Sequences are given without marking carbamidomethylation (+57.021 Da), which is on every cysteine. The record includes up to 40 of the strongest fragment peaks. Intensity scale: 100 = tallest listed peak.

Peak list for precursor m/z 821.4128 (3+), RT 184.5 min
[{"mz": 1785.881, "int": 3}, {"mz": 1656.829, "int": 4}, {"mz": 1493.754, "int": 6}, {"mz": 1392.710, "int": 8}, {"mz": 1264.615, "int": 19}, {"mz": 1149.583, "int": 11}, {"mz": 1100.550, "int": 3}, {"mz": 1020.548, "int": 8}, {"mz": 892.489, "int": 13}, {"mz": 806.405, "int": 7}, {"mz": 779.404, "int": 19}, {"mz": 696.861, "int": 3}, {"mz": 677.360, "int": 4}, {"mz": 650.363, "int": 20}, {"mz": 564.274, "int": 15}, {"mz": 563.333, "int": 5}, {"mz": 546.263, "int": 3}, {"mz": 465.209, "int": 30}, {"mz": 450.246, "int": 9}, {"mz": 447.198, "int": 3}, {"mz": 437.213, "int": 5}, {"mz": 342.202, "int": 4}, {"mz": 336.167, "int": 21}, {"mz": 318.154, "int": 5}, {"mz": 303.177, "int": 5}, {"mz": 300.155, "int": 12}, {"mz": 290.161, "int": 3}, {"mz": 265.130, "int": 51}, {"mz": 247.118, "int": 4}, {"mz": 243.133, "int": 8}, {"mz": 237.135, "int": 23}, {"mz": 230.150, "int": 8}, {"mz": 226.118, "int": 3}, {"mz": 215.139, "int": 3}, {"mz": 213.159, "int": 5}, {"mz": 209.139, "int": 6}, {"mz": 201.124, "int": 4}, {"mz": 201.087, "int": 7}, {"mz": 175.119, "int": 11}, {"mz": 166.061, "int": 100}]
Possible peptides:
* (+27.99)-HVAEVLEYTKDEQLESLFQR	0.90
Chemical formula: C109H168N28O37 | Theoretical neutral mass: 2461.2125 Da | Matched intensity: 97% | Protein: Eukaryotic translation initiation factor 2 subunit 1 (Eif2s1, Q6ZWX6) | Taxon: Mus musculus | Measured neutral mass: 2461.217 Da | Order taken from the database: none
Fragment matches:
166.061  b(1)
175.119  y(1)
201.087  int AE
201.124  int SL
213.159  int VL
215.139  int LE-CO
230.150  int TK
237.135  a(2)
243.133  int LE
247.118  b(2)-H2O
265.130  b(2)
300.155  int VAE
303.177  y(2)
318.154  b(3)-H2O
336.167  b(3)
342.202  int EVL
437.213  a(4)
447.198  b(4)-H2O
450.246  y(3)
465.209  b(4)
546.263  b(5)-H2O
563.333  y(4)
564.274  b(5)
650.363  y(5)
677.360  b(6)
696.861  y(11)++
779.404  y(6)
806.405  b(7)
892.489  y(7)
1020.548  y(8)
1149.583  y(9)
1264.615  y(10)
1392.710  y(11)
1493.754  y(12)
1656.829  y(13)
1785.881  y(14)

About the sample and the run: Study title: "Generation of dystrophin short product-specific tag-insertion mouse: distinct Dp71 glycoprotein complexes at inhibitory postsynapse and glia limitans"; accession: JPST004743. The sample analysed here came from Mus musculus. Anti-HA immunoprecipitation of Dp71 complexes from adult mouse brain tissue; LC-MS/MS on a Q Exactive. Proteins were proteolysed with trypsin. Acquisition details: instrument Q Exactive, fragmentation HCD.